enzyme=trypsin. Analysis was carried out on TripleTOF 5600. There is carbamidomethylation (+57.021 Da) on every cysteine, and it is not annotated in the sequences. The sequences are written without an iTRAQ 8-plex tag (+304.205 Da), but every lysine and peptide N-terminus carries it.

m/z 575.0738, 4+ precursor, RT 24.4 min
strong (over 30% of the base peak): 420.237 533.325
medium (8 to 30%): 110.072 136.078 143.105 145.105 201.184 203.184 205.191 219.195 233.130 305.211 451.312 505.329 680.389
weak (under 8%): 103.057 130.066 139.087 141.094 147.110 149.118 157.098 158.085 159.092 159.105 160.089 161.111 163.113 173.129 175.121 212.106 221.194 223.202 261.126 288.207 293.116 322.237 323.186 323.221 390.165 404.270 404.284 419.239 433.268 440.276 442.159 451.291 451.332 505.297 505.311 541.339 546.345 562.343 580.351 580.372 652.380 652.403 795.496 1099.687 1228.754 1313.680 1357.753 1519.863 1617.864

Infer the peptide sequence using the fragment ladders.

Precursor m/z 575.0738 at 4+ works out to 2296.266 Da neutral mass.

y series, read from the C-terminus, beginning at water plus a proton (19.018):
y1 451.312: +432.294 = K(+304.21)
y2 580.351: +129.039 = E
y4 1099.687: +519.336 = tentatively K(+304.21) + S, order unknown
y6 1357.753: +258.066 = perhaps E + E
y8 1617.864: +260.111 = tentatively L/I + M(+15.99), or P + Y, order unknown
From the last y ion up to MH+: 679.41 = residues not identified by this step

b ladder from the N-terminus, baseline proton = 1.007:
b1 420.237: +419.230 = D with the terminal +304.21
b2 533.325: +113.088 = L/I
b3 680.389: +147.064 = F

Together the steps give DLF(260.111 Da)(258.066 Da)(519.336 Da)EK, with each open stretch written as its mass. L is written for L/I.

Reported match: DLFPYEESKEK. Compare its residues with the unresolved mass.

- PY: calculated 260.116, observed 260.111
- EE: calculated 258.085, observed 258.066
- SK[+304.2054]: calculated 519.332, observed 519.336
The peptide's calculated mass is 2296.272 Da.

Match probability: 0.99
Annotation:
y1 +K: 451.31
y2 +E: 580.35
y4 +SK: 1099.69
y5 +E: 1228.75
y6 +E: 1357.75
y8 +PY: 1617.86
b1 +D: 420.24
b2 +L: 533.33
b3 +F: 680.39
y2-H2O: 562.34
y4-H2O^2: 541.34
a2: 505.33
a3: 652.40
PYE internal: 390.17
imm Y: 136.08
tag ion: 305.21